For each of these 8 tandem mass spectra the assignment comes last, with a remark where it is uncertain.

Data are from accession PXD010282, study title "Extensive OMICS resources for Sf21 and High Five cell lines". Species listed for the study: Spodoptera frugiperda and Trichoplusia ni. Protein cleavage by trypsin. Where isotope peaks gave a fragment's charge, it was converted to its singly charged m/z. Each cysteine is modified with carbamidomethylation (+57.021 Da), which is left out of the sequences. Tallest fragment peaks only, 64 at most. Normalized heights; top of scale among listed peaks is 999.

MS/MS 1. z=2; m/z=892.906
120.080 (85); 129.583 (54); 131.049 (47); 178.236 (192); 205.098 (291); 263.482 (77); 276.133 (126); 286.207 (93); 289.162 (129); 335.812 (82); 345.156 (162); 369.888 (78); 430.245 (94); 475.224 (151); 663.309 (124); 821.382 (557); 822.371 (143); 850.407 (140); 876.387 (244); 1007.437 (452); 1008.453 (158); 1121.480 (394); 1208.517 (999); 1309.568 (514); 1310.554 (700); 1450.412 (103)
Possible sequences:
* FGASLTSNN(+0.98)AGTSTGEGGR (highly likely)
* FGASLTSN(+0.98)NAGTSTGEGGR (less likely)
Intensity explained: 68%; Bond coverage: 10 of 18; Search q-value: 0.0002
Matched peaks for the first candidate:
y13: 1208.52
y9: 821.38
y14: 1309.57
y11: 1007.44
y12: 1121.48
b2: 205.10
b9-NH3: 876.39
b4-H2O: 345.16
y5: 475.22
y3: 289.16
b3: 276.13
y7: 663.31
F immonium: 120.08

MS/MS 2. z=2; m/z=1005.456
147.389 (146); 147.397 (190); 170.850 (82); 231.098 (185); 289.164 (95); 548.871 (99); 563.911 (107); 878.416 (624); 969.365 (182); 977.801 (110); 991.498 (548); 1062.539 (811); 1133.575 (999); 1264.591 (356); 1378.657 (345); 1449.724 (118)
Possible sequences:
* TEVDDANMAAITCSLQNR via the M+1 peak (highly likely)
Intensity explained: 72%; Bond coverage: 7 of 17; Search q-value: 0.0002
Matched peaks:
y10: 1133.58
y9: 1062.54
y7: 878.42
y8: 991.50
y12: 1378.66
b2: 231.10
y2: 289.16

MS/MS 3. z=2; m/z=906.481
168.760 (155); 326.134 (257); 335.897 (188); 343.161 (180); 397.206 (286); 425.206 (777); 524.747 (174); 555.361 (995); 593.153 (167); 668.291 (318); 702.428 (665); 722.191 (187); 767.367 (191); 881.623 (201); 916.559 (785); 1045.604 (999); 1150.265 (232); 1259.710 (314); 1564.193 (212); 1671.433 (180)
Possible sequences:
* LN(-17.03)DVQDVETLFPGLLR (about even)
* LNDVQ(-17.03)DVETLFPGLLR (less likely)
Matched peaks for the first candidate:
y9: 1045.60
y5: 555.36
y8: 916.56
b4: 425.21
y6: 702.43
b6: 668.29
y11: 1259.71
a4: 397.21
b3: 326.13
b7: 767.37
internal-DVQ: 343.16

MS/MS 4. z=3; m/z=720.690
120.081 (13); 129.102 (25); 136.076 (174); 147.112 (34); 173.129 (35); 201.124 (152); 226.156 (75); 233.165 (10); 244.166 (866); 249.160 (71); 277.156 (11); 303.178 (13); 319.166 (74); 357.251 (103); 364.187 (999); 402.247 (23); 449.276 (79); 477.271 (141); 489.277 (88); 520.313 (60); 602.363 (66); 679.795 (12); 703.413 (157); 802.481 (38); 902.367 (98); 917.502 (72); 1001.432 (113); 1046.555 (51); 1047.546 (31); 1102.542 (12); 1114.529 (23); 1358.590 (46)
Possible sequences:
* YN(+0.98)HVNSGEVLEDVTLSVAGR (about even)
* YNHVN(+0.98)SGEVLEDVTLSVAGR (about even)
Matched peaks for the first candidate:
Y immonium: 136.08
y7: 703.41
b9: 1001.43
b8: 902.37
y5: 489.28
y9: 917.50
y6: 602.36
y10: 1046.56
b12: 1358.59
y8: 802.48
y4: 402.25
b10: 1114.53
y3: 303.18
b12^2+: 679.80

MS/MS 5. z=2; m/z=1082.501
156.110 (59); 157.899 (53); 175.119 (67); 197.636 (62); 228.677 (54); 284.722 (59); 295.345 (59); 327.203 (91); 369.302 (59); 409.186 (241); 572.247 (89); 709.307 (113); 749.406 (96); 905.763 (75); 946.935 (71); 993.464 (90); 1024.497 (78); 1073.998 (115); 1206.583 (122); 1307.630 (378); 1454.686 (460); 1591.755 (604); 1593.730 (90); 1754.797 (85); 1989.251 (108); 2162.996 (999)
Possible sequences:
* N(+0.98)GVHYHFTNVEDMTASIAR via the M+1 peak (highly likely)
Intensity explained: 78%; Bond coverage: 9 of 18
Matched peaks:
precursor: 2163.00
y14: 1591.76
y13: 1454.69
y12: 1307.63
b4: 409.19
y11: 1206.58
b6: 709.31
y7: 749.41
y9: 993.46
b5: 572.25
y15: 1754.80
y18^2+: 1024.50
y1: 175.12

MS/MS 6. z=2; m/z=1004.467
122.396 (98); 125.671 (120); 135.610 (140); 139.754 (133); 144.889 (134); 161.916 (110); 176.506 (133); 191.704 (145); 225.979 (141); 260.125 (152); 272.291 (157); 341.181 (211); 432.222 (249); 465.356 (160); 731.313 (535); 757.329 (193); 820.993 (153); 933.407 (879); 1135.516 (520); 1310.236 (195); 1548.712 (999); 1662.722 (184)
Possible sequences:
* TVSATPTSQTTPSW(+15.99)DQER (less likely)
* TVSATPTSQTTP(+15.99)SWDQER (less likely)
Matched peaks for the first candidate:
y13: 1548.71
y7: 933.41
y5-H2O: 731.31
y9: 1135.52
y3: 432.22
b4-H2O: 341.18
internal-SAT: 260.13

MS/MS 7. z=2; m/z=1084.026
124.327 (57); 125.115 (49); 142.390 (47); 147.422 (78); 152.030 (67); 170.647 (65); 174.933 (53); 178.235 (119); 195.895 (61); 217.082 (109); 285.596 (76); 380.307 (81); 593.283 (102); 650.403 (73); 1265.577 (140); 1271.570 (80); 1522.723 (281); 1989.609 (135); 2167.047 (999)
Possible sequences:
* SEVNTLGSIKEESQATESEK via the M+1 peak (about even)
Matched peaks:
y14: 1522.72
y11: 1265.58
b2: 217.08
y5: 593.28

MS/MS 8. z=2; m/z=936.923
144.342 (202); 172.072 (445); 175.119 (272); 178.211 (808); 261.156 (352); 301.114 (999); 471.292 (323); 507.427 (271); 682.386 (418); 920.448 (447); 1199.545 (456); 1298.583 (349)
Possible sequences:
* NGEICVNENCPNPLGGK via the M+1 peak (highly likely)
Intensity explained: 56%; Bond coverage: 6 of 16; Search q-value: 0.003
Matched peaks:
b3: 301.11
y11: 1199.55
b2: 172.07
y7: 682.39
y3: 261.16
y5: 471.29